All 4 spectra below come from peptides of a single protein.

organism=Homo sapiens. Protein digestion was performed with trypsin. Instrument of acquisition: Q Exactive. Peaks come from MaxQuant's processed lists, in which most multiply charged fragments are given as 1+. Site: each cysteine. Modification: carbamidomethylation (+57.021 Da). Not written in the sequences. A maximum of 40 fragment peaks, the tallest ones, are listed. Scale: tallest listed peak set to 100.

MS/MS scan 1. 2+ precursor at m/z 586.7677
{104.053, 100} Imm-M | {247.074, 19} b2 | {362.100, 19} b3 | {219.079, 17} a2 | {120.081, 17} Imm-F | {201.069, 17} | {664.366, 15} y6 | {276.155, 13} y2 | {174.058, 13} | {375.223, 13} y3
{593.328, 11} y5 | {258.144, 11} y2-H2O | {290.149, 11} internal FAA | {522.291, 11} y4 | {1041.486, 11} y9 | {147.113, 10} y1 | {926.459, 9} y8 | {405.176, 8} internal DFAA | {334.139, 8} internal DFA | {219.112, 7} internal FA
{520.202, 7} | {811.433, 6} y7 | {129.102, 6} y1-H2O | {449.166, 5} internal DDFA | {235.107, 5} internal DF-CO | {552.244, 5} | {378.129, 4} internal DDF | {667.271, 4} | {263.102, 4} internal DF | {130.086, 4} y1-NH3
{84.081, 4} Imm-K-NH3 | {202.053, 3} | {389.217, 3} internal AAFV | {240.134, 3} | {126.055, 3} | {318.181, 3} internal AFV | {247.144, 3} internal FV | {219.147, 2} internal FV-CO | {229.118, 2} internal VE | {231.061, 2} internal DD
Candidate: MDDFAAFVEK
P(correct): 0.99

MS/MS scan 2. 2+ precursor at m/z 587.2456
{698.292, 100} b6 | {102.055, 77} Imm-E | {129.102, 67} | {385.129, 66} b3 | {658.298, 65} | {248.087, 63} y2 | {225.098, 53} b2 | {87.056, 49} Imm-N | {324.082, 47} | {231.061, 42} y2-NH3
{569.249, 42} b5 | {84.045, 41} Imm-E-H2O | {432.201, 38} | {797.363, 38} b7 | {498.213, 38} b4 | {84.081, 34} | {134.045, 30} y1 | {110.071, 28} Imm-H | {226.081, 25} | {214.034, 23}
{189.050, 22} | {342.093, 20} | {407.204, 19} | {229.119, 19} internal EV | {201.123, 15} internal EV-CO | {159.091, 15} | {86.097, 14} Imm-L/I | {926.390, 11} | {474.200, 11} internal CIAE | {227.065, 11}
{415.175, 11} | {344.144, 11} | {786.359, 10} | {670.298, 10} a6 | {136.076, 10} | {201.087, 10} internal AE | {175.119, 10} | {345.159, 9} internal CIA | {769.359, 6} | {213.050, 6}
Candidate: SHCIAEVEND
P(correct): 0.99

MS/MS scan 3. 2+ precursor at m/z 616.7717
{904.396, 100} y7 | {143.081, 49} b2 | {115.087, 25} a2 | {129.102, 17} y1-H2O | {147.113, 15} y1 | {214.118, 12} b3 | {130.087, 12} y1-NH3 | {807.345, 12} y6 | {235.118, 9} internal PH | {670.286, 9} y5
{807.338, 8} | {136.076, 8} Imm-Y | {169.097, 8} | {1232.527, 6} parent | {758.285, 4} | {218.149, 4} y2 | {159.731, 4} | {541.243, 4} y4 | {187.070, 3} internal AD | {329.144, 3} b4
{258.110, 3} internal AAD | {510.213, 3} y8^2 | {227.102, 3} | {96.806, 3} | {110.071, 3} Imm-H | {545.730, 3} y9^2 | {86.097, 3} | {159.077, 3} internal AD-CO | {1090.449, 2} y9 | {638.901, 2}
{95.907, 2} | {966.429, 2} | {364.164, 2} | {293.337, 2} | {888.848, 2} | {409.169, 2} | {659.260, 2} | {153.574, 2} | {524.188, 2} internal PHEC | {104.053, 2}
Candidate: AAADPHECYAK
P(correct): 0.99

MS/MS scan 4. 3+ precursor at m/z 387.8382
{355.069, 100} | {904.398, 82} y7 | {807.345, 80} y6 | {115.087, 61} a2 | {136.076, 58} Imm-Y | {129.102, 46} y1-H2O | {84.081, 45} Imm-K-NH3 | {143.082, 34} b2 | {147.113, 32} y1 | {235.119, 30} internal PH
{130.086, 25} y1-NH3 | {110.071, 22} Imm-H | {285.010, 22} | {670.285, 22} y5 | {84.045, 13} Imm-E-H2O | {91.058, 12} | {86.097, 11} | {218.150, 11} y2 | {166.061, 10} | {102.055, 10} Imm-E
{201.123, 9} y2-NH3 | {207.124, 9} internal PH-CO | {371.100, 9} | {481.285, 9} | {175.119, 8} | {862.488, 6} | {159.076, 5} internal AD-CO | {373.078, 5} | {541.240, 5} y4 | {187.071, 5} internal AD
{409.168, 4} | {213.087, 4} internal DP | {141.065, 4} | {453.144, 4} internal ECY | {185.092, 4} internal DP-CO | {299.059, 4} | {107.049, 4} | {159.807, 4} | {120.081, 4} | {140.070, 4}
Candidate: AADPHECYAK
P(correct): 0.99

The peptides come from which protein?
Albumin (ALB, P02768).

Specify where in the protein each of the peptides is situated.
SHCIAEVEND (311-320), AAADPHECYAK (386-396), AADPHECYAK (387-396), MDDFAAFVEK (572-581).

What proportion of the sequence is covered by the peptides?
31 of 609 amino acid residues (5%).